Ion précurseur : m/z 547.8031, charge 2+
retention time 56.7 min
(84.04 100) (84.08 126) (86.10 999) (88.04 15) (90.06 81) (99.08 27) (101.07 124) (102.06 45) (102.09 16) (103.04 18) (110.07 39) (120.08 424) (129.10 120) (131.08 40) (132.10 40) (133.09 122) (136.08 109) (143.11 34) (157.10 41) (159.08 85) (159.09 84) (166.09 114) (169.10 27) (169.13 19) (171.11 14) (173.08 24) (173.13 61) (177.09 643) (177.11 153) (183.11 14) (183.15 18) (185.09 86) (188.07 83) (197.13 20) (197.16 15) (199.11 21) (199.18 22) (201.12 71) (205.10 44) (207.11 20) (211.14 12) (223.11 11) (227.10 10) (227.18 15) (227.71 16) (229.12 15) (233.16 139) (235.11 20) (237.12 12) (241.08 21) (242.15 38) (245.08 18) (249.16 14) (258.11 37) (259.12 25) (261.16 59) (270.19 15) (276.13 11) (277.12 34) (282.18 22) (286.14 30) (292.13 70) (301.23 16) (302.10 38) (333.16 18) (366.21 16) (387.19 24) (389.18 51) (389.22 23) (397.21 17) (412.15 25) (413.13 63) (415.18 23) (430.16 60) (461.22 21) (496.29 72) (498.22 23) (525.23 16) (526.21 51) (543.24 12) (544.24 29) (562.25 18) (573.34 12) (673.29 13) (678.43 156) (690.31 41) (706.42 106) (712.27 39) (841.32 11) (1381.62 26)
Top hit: RLPEPLPSW - 98%
Cleavages seen: 5 of 8
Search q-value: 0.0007
Organism: Homo sapiens
Neutral mass: 1093.592 Da
Fragment matches: imm. E-H2O at 84.04, imm. L/I at 86.10, imm. E at 102.06, imm. W at 159.09, y1 at 205.10, b2 at 270.19, y2 at 292.13, b4 at 496.29, a6 at 678.43, b6 at 706.42

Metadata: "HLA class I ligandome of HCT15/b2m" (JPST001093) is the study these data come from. Species of origin: Homo sapiens. Immunopeptidomics study profiling the HLA class I ligandome (peptides presented by HLA class I) of the colorectal cancer cell line HCT15 carrying beta-2-microglobulin (HCT15/b2m). HLA class I complexes were immunoprecipitated with the W6/32 antibody and the eluted peptides analysed by LC-MS/MS; a single run is deposited. Proteolytic digestion was not part of the sample preparation. The measurements were made on Q Exactive.